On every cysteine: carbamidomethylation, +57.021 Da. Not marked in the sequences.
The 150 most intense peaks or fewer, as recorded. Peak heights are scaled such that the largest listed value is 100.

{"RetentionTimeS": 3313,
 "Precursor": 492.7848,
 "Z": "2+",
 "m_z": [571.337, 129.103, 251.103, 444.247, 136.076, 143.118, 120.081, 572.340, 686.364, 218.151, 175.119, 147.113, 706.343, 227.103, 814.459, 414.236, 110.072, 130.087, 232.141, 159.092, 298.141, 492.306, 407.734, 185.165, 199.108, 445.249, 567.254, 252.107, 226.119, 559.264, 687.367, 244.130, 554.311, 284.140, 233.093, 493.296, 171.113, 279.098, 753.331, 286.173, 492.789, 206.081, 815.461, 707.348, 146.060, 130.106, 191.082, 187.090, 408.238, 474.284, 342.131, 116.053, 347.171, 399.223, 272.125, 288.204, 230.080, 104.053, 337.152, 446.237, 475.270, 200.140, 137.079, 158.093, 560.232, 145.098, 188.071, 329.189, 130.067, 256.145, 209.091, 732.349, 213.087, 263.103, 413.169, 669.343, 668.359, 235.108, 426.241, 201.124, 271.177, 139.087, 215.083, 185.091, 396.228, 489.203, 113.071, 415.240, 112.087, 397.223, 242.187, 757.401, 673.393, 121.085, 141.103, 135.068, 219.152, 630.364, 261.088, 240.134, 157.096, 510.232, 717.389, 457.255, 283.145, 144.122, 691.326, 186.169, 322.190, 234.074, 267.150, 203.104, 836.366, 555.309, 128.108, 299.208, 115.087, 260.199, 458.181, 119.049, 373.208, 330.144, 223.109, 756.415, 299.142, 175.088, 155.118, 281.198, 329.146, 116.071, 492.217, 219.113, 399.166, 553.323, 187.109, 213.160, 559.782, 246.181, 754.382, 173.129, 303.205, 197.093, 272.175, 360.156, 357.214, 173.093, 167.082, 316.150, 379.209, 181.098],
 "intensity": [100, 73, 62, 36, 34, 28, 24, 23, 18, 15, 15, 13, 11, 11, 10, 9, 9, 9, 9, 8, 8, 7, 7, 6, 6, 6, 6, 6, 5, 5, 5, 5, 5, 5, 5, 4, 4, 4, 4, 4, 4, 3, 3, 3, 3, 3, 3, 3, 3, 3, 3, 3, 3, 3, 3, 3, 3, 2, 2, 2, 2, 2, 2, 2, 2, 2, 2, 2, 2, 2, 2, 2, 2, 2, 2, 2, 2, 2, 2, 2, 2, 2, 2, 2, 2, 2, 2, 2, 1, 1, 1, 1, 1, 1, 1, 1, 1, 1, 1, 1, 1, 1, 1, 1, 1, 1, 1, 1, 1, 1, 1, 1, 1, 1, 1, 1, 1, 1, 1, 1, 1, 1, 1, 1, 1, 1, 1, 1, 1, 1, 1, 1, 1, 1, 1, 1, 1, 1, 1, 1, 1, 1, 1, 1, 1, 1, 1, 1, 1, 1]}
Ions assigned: y1 175.12, y2 288.20, y3 474.28, y4 571.34, y4^2+ 286.17, y5 686.36, y6 814.46, y6^2+ 407.73, b2 171.11, b3 299.21, b4 414.24, b5^2+ 256.15, y1-NH3 158.09, y2-NH3 271.18, y3-NH3 457.26, y4-H2O 553.32, y4-NH3 554.31, y5-H2O 668.36, y5-NH3 669.34, y6-NH3^2+ 399.22, b3-H2O 281.20, b4-H2O 396.23, b4-NH3^2+ 199.11, a2 143.12, p^2+ 492.79, int(LKD) 357.21, int(PWI) 397.22, int(DPW) 399.17, imm(R-NH3) 112.09, imm(W) 159.09, a2 M+1 144.12, y6^2+ M+1 408.24, b4 M+1 415.24, y4-NH3 M+1 555.31, y4 M+1 572.34, y5 M+1 687.37, y6 M+1 815.46
Peptide candidates:
1. GLKDPWIR 0.99
Mods: none
Theoretical neutral mass: 983.5553 Da
Mass error: -0.2 ppm
Intensity explained: 35%
Species: Bombyx mori
Order not shown by the fragments: G1-L2

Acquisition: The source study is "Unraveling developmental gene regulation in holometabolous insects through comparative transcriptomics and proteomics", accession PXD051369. Sample: Bombyx mori. Experimental condition: material: whole animal; time: pupa, day 3 post-pupation; stage: pupa. The digesting enzyme was trypsin. Data were collected with HCD fragmentation on Orbitrap Exploris 480.